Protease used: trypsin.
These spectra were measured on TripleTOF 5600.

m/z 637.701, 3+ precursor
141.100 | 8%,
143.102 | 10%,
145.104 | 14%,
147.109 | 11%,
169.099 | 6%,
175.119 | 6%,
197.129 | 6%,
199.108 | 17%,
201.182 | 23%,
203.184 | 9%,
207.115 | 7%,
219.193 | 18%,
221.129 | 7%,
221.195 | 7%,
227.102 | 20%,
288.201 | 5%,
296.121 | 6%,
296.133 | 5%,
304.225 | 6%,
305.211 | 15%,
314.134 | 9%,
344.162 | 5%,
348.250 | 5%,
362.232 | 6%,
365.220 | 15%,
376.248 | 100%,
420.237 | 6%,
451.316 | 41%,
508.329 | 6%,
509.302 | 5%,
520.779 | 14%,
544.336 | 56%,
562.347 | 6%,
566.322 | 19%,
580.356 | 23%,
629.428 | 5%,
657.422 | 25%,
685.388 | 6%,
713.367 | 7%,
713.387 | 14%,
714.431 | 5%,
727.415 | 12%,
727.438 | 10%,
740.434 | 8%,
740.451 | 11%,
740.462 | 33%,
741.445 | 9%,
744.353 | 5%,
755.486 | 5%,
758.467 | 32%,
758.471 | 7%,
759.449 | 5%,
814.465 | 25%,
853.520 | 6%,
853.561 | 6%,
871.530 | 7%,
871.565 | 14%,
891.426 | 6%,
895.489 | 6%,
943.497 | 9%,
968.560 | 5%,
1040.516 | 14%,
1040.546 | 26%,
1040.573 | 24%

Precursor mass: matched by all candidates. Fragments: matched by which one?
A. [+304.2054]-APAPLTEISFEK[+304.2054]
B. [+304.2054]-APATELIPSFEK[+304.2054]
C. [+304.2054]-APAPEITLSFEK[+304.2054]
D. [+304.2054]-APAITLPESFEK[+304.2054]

The answer is D. Matches (b and y ions) = 6 for A, 6 for B, 6 for C and 12 for D.

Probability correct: 99%
Marked peaks: 451.316 y1, 580.356 y2, 727.438 y3, 814.465 y4, 943.497 y5, 1040.546 y6, 520.779 y6^2, 376.248 b1, 544.336 b3, 657.422 b4, 758.471 b5, 871.565 b6, 562.347 y2-H2O, 740.462 b5-H2O, 348.250 a1, 629.428 a4, 199.108 PE-CO internal, 227.102 PE internal, 296.121 PES-H2O internal, 314.134 PES internal, 305.211 cleaved tag